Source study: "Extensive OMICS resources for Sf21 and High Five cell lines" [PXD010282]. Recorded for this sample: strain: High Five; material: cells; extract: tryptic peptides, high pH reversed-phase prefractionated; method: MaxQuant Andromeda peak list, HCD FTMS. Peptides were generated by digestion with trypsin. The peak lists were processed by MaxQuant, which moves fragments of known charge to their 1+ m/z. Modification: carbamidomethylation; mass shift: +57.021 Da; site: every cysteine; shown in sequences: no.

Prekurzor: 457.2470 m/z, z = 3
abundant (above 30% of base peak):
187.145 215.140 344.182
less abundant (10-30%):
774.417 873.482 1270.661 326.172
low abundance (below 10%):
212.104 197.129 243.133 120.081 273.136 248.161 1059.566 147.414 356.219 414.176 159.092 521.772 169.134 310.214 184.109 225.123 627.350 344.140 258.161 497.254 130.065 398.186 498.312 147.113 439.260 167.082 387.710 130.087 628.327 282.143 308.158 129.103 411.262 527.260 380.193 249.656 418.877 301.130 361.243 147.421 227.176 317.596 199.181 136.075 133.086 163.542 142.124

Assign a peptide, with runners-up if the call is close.
VPNWVFEHITK (confidence 0.99)

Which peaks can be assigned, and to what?
m/z 120.081: immonium F
m/z 129.103: y1-H2O
m/z 130.087: y1-NH3
m/z 147.113: y1
m/z 159.092: immonium W
m/z 169.134: a2
m/z 197.129: b2
m/z 248.161: y2
m/z 249.656: y4^2
m/z 361.243: y3
m/z 380.193: int(EHI)
m/z 387.710: y6^2
m/z 398.186: int(PNW)
m/z 414.176: int(FEH)
m/z 497.254: b4
m/z 521.772: y8-NH3^2
m/z 527.260: int(FEHI)
m/z 627.350: y5
m/z 774.417: y6
m/z 873.482: y7
m/z 1059.566: y8
m/z 1270.661: y10

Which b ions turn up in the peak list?
b2 and b4.